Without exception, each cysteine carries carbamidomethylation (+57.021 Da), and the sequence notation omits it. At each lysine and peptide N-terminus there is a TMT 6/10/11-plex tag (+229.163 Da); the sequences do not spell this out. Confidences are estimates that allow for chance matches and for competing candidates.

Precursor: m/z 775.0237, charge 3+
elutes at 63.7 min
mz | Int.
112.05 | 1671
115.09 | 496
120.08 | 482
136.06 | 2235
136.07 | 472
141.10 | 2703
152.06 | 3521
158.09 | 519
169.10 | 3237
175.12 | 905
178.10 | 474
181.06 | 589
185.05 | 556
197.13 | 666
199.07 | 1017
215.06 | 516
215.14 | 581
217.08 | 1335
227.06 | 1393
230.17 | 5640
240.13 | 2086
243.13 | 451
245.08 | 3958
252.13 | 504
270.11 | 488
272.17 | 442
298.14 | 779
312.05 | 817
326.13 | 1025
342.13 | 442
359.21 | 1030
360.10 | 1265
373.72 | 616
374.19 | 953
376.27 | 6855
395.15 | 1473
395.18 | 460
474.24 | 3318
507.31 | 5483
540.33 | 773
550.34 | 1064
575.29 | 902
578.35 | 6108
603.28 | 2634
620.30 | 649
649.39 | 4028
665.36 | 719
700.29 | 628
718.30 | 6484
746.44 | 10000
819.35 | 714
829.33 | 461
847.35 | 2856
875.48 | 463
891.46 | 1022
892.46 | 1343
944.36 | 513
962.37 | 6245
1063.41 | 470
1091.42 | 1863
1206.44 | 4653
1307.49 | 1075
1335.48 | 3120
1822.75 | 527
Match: EDEDEDEDEIEPAAMK
Est. probability: 0.99
Other contenders: -
Modifications: only the fixed ones | Molecular formula: C90[13C]8H153N19[15N]2O41S | Precursor mass error: +1.3 ppm | Intensity explained: 78% | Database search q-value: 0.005 | Protein's organism: Homo sapiens
Annotated peaks:
- 746.44: y5
- 376.27: y1
- 718.30: b4
- 962.37: b6
- 578.35: y3
- 230.17: tag ion
- 507.31: y2
- 1206.44: b8
- 649.39: y4
- 245.08: DE internal
- 474.24: b2
- 169.10: PA internal
- 1335.48: b9
- 847.35: b5
- 141.10: PA-CO internal
- 603.28: b3
- 240.13: PAA internal
- 1091.42: b7
- 227.06: DE-H2O internal
- 217.08: DE-CO internal
- 360.10: DED internal
- 1307.49: a9
- 359.21: b1
- 575.29: a3
- 298.14: EPA internal
- 819.35: a5
- 700.29: b4-H2O
- 373.72: y5^2
- 215.14: EI-CO internal
- 944.36: b6-H2O
- 1063.41: a7
- 875.48: y6
- 829.33: b5-H2O
- 243.13: EI internal

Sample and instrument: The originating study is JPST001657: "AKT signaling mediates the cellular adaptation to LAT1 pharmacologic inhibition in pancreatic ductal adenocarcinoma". Derived from Homo sapiens. Proteins were proteolysed with trypsin. Instrument of acquisition: Q Exactive.